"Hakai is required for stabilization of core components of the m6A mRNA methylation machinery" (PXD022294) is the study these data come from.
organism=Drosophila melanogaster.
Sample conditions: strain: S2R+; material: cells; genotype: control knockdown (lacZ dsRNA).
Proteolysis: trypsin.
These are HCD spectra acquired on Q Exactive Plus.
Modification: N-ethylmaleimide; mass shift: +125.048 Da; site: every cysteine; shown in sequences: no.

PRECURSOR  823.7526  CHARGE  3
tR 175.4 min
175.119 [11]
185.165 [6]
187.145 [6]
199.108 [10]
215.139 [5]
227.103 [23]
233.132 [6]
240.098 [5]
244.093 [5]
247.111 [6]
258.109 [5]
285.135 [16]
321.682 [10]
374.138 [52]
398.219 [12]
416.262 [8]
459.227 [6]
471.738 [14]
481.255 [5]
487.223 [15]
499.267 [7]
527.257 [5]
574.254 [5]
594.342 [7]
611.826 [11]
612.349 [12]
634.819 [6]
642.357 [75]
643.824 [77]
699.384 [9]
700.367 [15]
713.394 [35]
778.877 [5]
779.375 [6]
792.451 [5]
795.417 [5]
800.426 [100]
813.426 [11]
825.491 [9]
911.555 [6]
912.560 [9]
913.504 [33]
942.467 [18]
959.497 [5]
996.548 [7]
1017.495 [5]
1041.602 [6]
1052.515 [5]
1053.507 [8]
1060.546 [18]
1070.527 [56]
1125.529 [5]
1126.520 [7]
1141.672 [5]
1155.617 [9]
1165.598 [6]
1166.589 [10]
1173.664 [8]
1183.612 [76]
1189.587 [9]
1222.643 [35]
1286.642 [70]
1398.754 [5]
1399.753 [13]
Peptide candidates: {"FHLTLSNEQLPEM(ox)ISAPELQR": "99%"}
Elemental formula: C108H173N29O35S
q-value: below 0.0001
Protein match: Polycomb protein Su(z)12 (Su(z)12, Q9NJG9)
Species: Drosophila melanogaster
Observed mass: 2468.236 Da
Order taken from the database: F1-H2, P17-E18, L19-Q20
Peak identities:
175.119: y1
187.145: internal-LT-CO
199.108: internal-PE-CO
215.139: internal-LT
227.103: internal-PE
240.098: internal-EQ-H2O
244.093: internal-NE
258.109: internal-EQ
285.135: b2
321.682: y5 2+
374.138: internal-PEM(ox)
398.219: b3
416.262: y3
471.738: b8 2+
481.255: b4-H2O
487.223: internal-LPEM(ox)
499.267: b4
527.257: b9-NH3 2+
574.254: internal-PEM(ox)IS
594.342: b5-H2O
611.826: y11-CH4SO 2+
612.349: b5
634.819: y11-H2O 2+
642.357: y5
643.824: y11 2+
699.384: b6
700.367: y12 2+
713.394: y6
778.877: b13 2+
779.375: b13 2+ 13C
795.417: b7-H2O
800.426: y7
813.426: b7
913.504: y8
942.467: b8
996.548: y9-CH4SO
1052.515: b9-H2O
1053.507: b9-NH3
1060.546: y9
1070.527: b9
1155.617: a10
1165.598: b10-H2O
1166.589: b10-NH3
1183.612: b10
1189.587: y10
1222.643: y11-CH4SO
1286.642: y11